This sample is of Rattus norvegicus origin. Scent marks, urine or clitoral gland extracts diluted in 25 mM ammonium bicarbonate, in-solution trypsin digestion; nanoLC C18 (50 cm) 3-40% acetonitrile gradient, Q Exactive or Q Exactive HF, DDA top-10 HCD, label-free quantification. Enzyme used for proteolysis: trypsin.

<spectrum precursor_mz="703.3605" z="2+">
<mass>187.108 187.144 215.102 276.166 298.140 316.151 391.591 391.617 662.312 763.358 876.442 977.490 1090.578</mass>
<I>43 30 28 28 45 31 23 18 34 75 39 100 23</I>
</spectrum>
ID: DVTITLTAGEETR
Confidence in the match: 0.99
Could also be: none found
Modified residues: none; Calculated mass: 1404.7096 Da; Matched intensity: 86%; Source protein: Secreted and transmembrane 1B (Sectm1b, E9PTB4); Taxon: Rattus norvegicus; Measured neutral mass: 1404.706 Da; Order taken from the database: D1-V2, A8-E11, T12-R13
Peak identities: 187.108 is a2; 215.102 is b2; 276.166 is y2; 298.140 is b3-H2O; 316.151 is b3; 662.312 is y6; 763.358 is y7; 876.442 is y8; 977.490 is y9; 1090.578 is y10